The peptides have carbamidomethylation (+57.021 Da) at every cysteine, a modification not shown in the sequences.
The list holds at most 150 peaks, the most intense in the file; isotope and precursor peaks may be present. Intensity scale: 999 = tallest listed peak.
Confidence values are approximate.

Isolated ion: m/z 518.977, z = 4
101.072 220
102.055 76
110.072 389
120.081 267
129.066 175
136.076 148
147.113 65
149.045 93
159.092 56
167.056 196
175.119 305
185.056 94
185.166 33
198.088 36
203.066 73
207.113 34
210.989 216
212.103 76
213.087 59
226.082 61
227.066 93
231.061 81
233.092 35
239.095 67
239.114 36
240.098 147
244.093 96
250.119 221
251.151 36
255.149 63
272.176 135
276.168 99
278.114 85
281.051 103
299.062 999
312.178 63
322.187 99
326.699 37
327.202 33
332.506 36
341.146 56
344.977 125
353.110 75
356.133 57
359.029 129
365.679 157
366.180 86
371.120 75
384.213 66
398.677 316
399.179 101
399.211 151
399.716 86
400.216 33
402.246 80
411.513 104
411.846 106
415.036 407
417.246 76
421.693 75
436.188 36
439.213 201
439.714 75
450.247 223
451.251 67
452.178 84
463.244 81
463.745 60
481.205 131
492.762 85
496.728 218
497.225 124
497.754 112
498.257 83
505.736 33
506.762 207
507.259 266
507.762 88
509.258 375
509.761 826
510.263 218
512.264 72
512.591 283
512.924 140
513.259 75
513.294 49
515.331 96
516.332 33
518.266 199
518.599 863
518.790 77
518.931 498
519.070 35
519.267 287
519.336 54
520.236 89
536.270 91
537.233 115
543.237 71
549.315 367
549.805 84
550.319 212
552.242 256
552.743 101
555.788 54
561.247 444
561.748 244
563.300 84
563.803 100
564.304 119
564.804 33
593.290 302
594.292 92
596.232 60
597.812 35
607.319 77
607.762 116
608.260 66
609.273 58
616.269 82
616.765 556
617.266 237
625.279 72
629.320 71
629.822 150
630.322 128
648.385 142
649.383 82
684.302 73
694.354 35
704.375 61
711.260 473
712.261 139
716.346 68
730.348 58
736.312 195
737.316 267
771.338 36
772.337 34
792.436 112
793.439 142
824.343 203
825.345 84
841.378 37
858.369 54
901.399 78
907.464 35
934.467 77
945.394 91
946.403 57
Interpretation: DDLHDDLQEDFHGHSHR
How sure: almost certain, 99%
Other possibilities: -
Modifications: none; Elemental formula: C86H121N29O32; Theoretical neutral mass: 2071.8732 Da; Matched intensity: 29%; Cleavages seen: 14 of 16
Assignments: 101.072: immonium Q | 102.055: immonium E | 110.072: immonium H | 120.081: immonium F | 175.119: y1+ | 203.066: a2+ | 231.061: b2+ | 312.178: y2+ | 356.133: b6++ | 365.679: y6++ | 366.180: int DLH | 399.211: y3+ | 400.216: y3+ isotope | 439.213: y7++ | 439.714: y7++ isotope | 481.205: b4+ | 496.728: y8++ | 497.225: y8++ isotope | 536.270: y4+ | 552.242: y9-H2O++ | 552.743: y9-H2O++ isotope | 561.247: y9++ | 561.748: y9++ isotope | 593.290: y5+ | 594.292: y5+ isotope | 596.232: b5+ | 616.269: y10-H2O++ | 616.765: y10-NH3++ | 617.266: y10-NH3++ isotope | 625.279: y10++ | 711.260: b6+ | 712.261: b6+ isotope | 730.348: y6+ | 824.343: b7+ | 825.345: b7+ isotope

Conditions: Biological source: Homo sapiens. Ion dissociation was performed by HCD.